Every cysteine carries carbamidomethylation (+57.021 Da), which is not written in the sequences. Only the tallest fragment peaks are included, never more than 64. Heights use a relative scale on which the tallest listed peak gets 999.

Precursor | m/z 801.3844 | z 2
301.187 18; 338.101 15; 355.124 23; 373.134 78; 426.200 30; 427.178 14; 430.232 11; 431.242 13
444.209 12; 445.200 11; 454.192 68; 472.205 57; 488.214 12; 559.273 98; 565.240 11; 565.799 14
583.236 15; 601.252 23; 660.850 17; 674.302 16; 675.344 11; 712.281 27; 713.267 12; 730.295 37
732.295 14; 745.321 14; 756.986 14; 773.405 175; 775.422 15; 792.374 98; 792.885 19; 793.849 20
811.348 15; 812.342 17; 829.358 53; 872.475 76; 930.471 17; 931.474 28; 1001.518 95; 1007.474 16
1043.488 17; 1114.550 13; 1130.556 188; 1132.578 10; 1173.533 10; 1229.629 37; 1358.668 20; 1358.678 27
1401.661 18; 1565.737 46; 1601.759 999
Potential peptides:
#1 ENEVEEVK(hib)EEGPK, strong
Modified residues: hydroxyisobutyrylation on K8
Elemental formula: C67H108N16O29
Calculated mass: 1600.7468 Da
Mass error: +4.6 ppm
Share of listed intensity explained: 84%
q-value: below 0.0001
Source protein: SERPINE1 mRNA-binding protein 1 (Serbp1, Q9CY58)
Location: 273-285
Observed mass: 1600.754 Da
Residues the ladder does not order: E1-N2, G11-K13
Fragment ions:
* 301.19 = y3
* 355.12 = b3-H2O
* 373.13 = b3
* 430.23 = y4
* 444.21 = a4
* 454.19 = b4-H2O
* 472.21 = b4
* 559.27 = y5
* 583.24 = b5-H2O
* 601.25 = b5
* 712.28 = b6-H2O
* 713.27 = b6-NH3
* 730.30 = b6
* 773.41 = y6
* 792.37 = precursor-H2O²⁺
* 811.35 = b7-H2O
* 812.34 = b7-NH3
* 829.36 = b7
* 872.48 = y7
* 1001.52 = y8
* 1043.49 = b8
* 1130.56 = y9
* 1229.63 = y10
* 1358.67 = y11
* 1601.76 = precursor

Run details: Taxonomy: Mus musculus. Sample conditions: material: kidney. Digestion protease: trypsin. The instrument in this experiment was timsTOF Pro. Where isotope peaks gave a fragment's charge, it was converted to its singly charged m/z.